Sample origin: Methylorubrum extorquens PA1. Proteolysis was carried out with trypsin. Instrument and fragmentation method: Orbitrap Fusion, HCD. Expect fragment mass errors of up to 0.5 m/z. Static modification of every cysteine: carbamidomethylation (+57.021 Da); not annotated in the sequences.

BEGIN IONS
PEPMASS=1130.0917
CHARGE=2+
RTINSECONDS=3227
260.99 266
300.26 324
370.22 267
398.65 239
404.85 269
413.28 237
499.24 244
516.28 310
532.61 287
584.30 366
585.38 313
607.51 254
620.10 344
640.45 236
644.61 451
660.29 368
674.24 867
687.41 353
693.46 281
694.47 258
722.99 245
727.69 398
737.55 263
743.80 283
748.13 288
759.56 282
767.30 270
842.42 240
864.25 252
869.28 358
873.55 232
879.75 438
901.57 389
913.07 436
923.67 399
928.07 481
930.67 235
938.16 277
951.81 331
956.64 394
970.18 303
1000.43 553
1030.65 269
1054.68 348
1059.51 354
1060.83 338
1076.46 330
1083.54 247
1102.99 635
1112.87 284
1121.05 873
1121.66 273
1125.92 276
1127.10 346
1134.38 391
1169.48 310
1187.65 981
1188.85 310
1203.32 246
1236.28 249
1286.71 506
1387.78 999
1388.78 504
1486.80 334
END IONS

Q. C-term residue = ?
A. That is arginine (R).

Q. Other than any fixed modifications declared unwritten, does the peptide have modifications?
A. No reportable modification.

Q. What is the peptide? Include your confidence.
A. EMLGQTLVTVQTGEAGKQVNR
Assignment confidence: confident, 99%
Other candidates: none in contention

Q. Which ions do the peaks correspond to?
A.
b2 260.99
y3-18 370.22
b4-18 413.28
y4-17 499.24
y4 516.28
b6 660.29
y14^2 743.80
y8 901.57
y19^2 1000.43
y10 1059.51
prec-18^2 1121.05
y11 1187.65
y11 13C 1188.85
y12 1286.71
y13 1387.78
y13 13C 1388.78
y14 1486.80

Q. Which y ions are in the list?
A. y4, y8, y10, y11, y12, y13, y14 and y19.